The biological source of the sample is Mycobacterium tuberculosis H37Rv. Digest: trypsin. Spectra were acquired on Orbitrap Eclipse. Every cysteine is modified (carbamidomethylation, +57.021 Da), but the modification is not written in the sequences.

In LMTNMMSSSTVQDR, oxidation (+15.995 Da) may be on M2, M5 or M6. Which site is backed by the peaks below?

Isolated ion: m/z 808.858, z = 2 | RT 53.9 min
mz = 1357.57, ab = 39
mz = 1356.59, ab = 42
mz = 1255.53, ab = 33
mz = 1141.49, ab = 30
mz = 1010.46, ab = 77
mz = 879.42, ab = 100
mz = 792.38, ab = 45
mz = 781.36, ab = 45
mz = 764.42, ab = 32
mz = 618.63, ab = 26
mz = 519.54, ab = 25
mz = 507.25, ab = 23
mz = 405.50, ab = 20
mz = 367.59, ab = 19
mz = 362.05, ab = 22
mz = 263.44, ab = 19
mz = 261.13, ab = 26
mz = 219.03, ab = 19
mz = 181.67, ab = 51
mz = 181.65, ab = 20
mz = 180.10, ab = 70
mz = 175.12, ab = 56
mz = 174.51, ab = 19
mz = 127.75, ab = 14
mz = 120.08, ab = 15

The assignment to M2 agrees with y10 at 1141.49, y11 at 1255.53 and y12 at 1356.59, while the assignment to M5 does not. When tested against y9 at 1010.46, y11 at 1255.53 and y12 at 1356.59, the placement at M2 holds and the placement at M6 does not. M2 is the modified position, so the peptide reads LM[Oxidation]TNMMSSSTVQDR.

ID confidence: 99%
Peak labels:
175.12	y1
261.13	b2
792.38	y7
879.42	y8
1010.46	y9
1141.49	y10
1255.53	y11
1356.59	y12